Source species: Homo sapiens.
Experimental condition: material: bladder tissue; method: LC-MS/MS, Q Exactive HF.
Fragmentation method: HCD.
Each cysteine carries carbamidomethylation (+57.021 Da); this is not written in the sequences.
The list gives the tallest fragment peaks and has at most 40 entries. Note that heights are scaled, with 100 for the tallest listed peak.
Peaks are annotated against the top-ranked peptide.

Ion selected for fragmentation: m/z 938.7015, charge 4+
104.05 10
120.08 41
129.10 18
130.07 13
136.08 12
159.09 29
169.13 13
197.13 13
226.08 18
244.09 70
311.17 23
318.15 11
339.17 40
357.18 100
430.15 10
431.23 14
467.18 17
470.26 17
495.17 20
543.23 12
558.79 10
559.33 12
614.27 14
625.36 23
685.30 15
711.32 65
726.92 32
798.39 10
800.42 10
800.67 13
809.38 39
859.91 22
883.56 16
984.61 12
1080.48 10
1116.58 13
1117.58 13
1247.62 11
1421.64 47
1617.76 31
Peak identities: 1421.64 = y12, 711.32 = y12^2+, 1617.76 = y14, 809.38 = y14^2+, 859.91 = y15^2+, 244.09 = b2, 357.18 = b3, 470.26 = b4, 129.10 = y1-H2O, 226.08 = b2-H2O, 339.17 = b3-H2O, 169.13 = internal-PV-CO, 197.13 = internal-PV, 311.17 = internal-VPN, 318.15 = internal-PGY, 431.23 = internal-LPGY, 559.33 = internal-PGYLK, 104.05 = immonium M, 136.08 = immonium Y, 159.09 = immonium W
Possible sequences: {"ENLLPGYLKPETMVMMWTPVPNTEMSWDKEGK": 0.60}